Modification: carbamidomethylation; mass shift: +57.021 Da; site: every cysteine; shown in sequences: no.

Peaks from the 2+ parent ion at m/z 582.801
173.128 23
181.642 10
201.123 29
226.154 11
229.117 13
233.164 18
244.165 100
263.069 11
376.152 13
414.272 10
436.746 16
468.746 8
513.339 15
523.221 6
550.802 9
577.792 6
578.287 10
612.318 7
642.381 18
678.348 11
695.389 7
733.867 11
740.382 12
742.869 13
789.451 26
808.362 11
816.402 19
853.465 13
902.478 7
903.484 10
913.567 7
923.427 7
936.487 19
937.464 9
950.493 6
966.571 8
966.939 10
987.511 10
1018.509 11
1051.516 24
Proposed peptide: LDM(ox)FEVGIPK
Match probability: 0.99
Other candidates: none close
Chemical formula: C53H85N11O16S; Share of listed intensity explained: 60%; Protein: Guanine nucleotide exchange factor SRM1 (SRM1, P21827); Position in protein: 357-366; Species: Saccharomyces cerevisiae; Precursor neutral mass: 1163.587 Da; Residues whose order the peaks leave open: P9-K10
Fragment matches: 244.17 [y_2] | 201.12 [a_2] | 789.45 [y_7] | 1051.52 [y_9] | 936.49 [y_8] | 642.38 [y_6] | 436.75 [y_8-CH4SO++] | 513.34 [y_5] | 376.15 [b_3] | 229.12 [b_2] | 808.36 [b_7] | 226.15 [y_2-H2O] | 263.07 [int. DM(ox)] | 987.51 [y_9-CH4SO] | 414.27 [y_4] | 550.80 [precursor-CH4SO++] | 468.75 [y_8++] | 523.22 [b_4]

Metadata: The sample material stems from Saccharomyces cerevisiae. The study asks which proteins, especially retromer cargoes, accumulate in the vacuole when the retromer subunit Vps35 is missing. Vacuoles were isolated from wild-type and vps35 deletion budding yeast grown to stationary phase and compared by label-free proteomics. Conditions of this sample: strain: BY4741; material: isolated vacuoles; genotype: vps35 deletion; time: stationary phase. Proteins were subjected to digestion with trypsin. Spectra from Orbitrap Eclipse, fragmentation method HCD.